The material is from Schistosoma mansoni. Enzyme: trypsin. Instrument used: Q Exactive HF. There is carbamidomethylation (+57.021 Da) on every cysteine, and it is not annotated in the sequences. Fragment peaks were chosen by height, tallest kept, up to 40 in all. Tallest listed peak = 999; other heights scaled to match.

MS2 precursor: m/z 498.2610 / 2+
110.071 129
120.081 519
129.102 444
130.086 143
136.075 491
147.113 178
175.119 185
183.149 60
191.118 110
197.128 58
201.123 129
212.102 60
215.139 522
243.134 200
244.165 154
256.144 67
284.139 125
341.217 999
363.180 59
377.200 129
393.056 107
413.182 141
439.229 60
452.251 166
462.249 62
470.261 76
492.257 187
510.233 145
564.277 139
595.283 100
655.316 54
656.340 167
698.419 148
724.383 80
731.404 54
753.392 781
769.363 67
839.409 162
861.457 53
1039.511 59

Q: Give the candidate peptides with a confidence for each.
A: IEPWEPPK, probability 99%

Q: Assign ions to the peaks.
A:
y1-H2O: 129.102
y1-NH3: 130.086
y1: 147.113
a2: 215.139
b2: 243.134
y2: 244.165
internal PW-CO: 256.144
internal PW: 284.139
y3: 341.217
y6 2+: 377.200
internal EPW: 413.182
y4-H2O: 452.251
y4: 470.261
internal PWEP: 510.233
y5: 656.340
y6: 753.392
Likely interfering peptide: GVDYVVGMR (2+, m/z 498.25): y1 175.119, y3 363.180, y4 462.249, y6 724.383, y7 839.409